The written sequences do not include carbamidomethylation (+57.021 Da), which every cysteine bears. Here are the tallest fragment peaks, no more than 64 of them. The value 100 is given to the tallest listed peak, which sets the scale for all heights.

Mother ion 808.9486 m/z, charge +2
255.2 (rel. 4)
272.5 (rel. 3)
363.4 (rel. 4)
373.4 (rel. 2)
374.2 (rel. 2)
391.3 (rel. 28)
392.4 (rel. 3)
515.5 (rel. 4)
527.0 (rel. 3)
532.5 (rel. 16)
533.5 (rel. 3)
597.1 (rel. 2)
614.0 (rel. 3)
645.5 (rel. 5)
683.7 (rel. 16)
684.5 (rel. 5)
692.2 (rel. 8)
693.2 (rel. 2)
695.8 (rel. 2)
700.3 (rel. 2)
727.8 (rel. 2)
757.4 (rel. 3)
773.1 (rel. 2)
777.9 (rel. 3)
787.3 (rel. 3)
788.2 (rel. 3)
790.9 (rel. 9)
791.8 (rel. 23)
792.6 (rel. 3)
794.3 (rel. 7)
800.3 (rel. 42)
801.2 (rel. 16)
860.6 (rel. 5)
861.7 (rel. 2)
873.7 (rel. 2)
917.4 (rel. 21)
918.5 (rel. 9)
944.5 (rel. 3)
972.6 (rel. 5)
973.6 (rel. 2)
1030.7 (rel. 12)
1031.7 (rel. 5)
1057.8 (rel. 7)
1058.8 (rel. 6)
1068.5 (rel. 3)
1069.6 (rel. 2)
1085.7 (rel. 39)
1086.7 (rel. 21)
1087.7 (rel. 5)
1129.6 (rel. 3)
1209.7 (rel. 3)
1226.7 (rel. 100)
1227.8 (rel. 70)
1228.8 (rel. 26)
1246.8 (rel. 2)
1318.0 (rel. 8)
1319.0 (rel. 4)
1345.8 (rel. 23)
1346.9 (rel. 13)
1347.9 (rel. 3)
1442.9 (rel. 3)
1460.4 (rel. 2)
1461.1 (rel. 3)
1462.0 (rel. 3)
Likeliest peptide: YARPVLGGSALPYPR (high, 99%)
Modified residues: none; Molecular formula: C75H117N21O19; Mass error: -0.5 ppm; Share of listed intensity explained: 71%; Backbone bonds with an ion: 9 of 14
Matched peaks:
255.2 (rel. 4) (y2-NH3)
272.5 (rel. 3) (unassigned)
363.4 (rel. 4) (a3)
373.4 (rel. 2) (b3-H2O)
374.2 (rel. 2) (unassigned)
391.3 (rel. 28) (b3)
392.4 (rel. 3) (b3 M+1)
515.5 (rel. 4) (unassigned)
527.0 (rel. 3) (unassigned)
532.5 (rel. 16) (y4)
533.5 (rel. 3) (y4 M+1)
597.1 (rel. 2) (unassigned)
614.0 (rel. 3) (y12++)
645.5 (rel. 5) (y5)
683.7 (rel. 16) (unassigned)
684.5 (rel. 5) (unassigned)
692.2 (rel. 8) (y13++)
693.2 (rel. 2) (unassigned)
695.8 (rel. 2) (unassigned)
700.3 (rel. 2) (unassigned)
727.8 (rel. 2) (unassigned)
757.4 (rel. 3) (b7)
773.1 (rel. 2) (unassigned)
777.9 (rel. 3) (unassigned)
787.3 (rel. 3) (unassigned)
788.2 (rel. 3) (unassigned)
790.9 (rel. 9) (unassigned)
791.8 (rel. 23) (unassigned)
792.6 (rel. 3) (unassigned)
794.3 (rel. 7) (unassigned)
800.3 (rel. 42) (parent-H2O++)
801.2 (rel. 16) (unassigned)
860.6 (rel. 5) (y8)
861.7 (rel. 2) (y8 M+1)
873.7 (rel. 2) (a9)
917.4 (rel. 21) (y9)
918.5 (rel. 9) (y9 M+1)
944.5 (rel. 3) (unassigned)
972.6 (rel. 5) (b10)
973.6 (rel. 2) (b10 M+1)
1030.7 (rel. 12) (y10)
1031.7 (rel. 5) (y10 M+1)
1057.8 (rel. 7) (a11)
1058.8 (rel. 6) (unassigned)
1068.5 (rel. 3) (unassigned)
1069.6 (rel. 2) (unassigned)
1085.7 (rel. 39) (b11)
1086.7 (rel. 21) (b11 M+1)
1087.7 (rel. 5) (unassigned)
1129.6 (rel. 3) (unassigned)
1209.7 (rel. 3) (unassigned)
1226.7 (rel. 100) (y12)
1227.8 (rel. 70) (y12 M+1)
1228.8 (rel. 26) (unassigned)
1246.8 (rel. 2) (unassigned)
1318.0 (rel. 8) (unassigned)
1319.0 (rel. 4) (unassigned)
1345.8 (rel. 23) (b13)
1346.9 (rel. 13) (b13 M+1)
1347.9 (rel. 3) (unassigned)
1442.9 (rel. 3) (b14)
1460.4 (rel. 2) (unassigned)
1461.1 (rel. 3) (unassigned)
1462.0 (rel. 3) (unassigned)

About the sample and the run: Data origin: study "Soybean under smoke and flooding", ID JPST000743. Recorded for this sample: organism: Glycine max. The peptides come from proteins digested with trypsin. The mass spectrometer was LTQ Orbitrap. Low-resolution MS/MS; allow 0.5 m/z on fragment masses.